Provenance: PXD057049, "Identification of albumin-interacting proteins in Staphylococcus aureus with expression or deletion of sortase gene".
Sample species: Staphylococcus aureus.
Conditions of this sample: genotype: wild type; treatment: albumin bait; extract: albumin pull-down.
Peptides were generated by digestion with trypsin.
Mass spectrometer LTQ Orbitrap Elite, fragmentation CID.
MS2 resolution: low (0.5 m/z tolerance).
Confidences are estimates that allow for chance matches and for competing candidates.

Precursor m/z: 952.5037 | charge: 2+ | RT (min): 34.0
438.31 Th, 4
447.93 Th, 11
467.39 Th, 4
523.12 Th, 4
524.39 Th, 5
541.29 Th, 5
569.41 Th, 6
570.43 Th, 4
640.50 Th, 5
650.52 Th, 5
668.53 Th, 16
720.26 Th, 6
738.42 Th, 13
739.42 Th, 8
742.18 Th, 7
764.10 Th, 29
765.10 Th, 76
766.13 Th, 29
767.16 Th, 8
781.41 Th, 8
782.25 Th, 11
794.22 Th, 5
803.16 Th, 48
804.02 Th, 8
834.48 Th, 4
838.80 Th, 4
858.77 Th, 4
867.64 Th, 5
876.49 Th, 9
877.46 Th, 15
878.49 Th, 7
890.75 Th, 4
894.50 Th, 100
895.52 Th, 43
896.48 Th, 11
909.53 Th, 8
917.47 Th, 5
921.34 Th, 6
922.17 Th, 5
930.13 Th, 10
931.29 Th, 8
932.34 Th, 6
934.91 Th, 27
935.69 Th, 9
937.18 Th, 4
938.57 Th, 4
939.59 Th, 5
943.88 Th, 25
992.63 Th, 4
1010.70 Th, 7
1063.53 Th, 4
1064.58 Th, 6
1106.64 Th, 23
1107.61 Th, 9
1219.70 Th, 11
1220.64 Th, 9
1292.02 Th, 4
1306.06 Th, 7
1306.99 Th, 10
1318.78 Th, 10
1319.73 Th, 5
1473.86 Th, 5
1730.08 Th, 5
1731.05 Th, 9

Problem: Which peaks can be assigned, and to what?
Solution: 541.29 a(6); 640.50 a(7); 650.52 b(7)-H2O; 668.53 b(7); 781.41 b(8); 803.16 y(16)++; 876.49 y(8)-H2O; 877.46 b(10)-H2O or y(8)-NH3; 894.50 y(8); 1010.70 b(11); 1106.64 y(11)-NH3; 1107.61 y(11)-NH3 iso1; 1219.70 y(12)-NH3; 1220.64 y(12)-NH3 iso1; 1318.78 y(13)-NH3; 1319.73 y(13)-NH3 iso1; 1473.86 b(15); 1730.08 b(18)

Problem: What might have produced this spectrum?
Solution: GIEGLVVIGGDGSYRGAQR, 0.99

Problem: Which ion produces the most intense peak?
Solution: m/z 894.50 is due to y(8), that is, the last 8 residues (GSYRGAQR), charge 1+.

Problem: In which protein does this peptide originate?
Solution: ATP-dependent 6-phosphofructokinase (pfkA, P65694), residues 93 to 111.